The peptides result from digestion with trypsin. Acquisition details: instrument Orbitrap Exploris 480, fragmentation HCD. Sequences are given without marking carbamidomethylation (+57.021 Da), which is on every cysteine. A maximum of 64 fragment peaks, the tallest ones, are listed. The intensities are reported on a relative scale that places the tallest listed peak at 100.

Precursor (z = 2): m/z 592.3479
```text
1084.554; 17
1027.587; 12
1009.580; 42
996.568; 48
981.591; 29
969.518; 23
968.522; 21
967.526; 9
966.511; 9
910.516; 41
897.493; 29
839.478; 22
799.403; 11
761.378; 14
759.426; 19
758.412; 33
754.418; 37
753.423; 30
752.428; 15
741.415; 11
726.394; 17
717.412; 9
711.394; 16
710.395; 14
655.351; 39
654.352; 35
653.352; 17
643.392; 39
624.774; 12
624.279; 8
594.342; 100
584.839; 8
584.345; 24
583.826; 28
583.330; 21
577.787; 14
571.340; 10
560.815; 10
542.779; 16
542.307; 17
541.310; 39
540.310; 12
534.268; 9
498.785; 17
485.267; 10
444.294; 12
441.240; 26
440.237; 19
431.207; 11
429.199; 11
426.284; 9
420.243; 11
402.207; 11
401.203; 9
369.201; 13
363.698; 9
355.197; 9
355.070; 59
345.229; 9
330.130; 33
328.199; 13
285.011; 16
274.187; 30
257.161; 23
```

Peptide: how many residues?
Peptide length = 11 residues.

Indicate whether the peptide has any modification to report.
No, none to report.

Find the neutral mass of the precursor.
1182.681 Da = 2 × (m/z − 1.00728).

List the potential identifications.
AVVRDGQLAVR, 99%

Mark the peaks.
274.187 y2 | 345.229 y3 | 643.392 y6 | 758.412 y7 | 426.284 b4 | 541.310 b5 | 726.394 b7 | 363.698 b7++ | 839.478 b8 | 420.243 b8++ | 910.516 b9 | 1009.580 b10 | 257.161 y2-NH3 | 328.199 y3-NH3 | 897.493 y8-NH3 | 996.568 y9-NH3 | 498.785 y9-NH3++ | 981.591 a10
Likely co-fragmented peptide: VDDVVNVAGHR, 2+, precursor 590.81. Ions: 330.130 b3 | 369.201 y3 | 429.199 b4 | 440.237 y4 | 653.352 y6 | 966.511 y9